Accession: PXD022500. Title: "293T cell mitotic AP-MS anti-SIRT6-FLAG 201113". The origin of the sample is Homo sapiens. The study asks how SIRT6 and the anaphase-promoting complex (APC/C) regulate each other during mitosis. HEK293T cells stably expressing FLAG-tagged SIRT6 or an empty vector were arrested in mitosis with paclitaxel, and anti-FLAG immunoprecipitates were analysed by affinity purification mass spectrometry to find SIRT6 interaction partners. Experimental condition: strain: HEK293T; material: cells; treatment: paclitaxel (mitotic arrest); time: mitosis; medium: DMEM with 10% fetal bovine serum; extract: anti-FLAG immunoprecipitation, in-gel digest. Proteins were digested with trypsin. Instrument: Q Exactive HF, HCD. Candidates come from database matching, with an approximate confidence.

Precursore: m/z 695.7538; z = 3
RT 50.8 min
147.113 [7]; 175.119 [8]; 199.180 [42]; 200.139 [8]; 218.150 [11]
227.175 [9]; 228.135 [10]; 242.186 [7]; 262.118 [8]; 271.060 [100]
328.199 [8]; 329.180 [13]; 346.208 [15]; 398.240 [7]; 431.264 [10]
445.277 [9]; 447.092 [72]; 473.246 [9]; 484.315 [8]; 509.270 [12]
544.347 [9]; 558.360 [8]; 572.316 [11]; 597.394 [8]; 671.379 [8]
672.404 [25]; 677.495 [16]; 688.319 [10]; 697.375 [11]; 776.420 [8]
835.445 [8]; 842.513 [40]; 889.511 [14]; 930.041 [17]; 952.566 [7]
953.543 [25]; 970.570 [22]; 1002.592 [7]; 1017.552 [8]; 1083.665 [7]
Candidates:
- LIKEIKNYIQGINLVQAK (confidence 0.99)
Mods: none; Elemental formula: C96H165N25O26; Error: +1.8 ppm; Cleavages seen: 12 of 17; Protein match: Large ribosomal subunit protein bL12m (MRPL12, P52815); Residues: 145-162
Fragment matches: 147.11 [y1], 199.18 [a2], 200.14 [y2-H2O], 218.15 [y2], 227.18 [b2], 228.14 [internal-IN], 242.19 [internal-IK], 328.20 [y3-H2O], 329.18 [y3-NH3], 346.21 [y3], 398.24 [internal-GINL], 445.28 [y4], 484.32 [b4], 558.36 [y5], 597.39 [b5], 672.40 [y6], 842.51 [y8], 930.04 [y16++], 953.54 [y9-NH3], 970.57 [y9], 1002.59 [b8]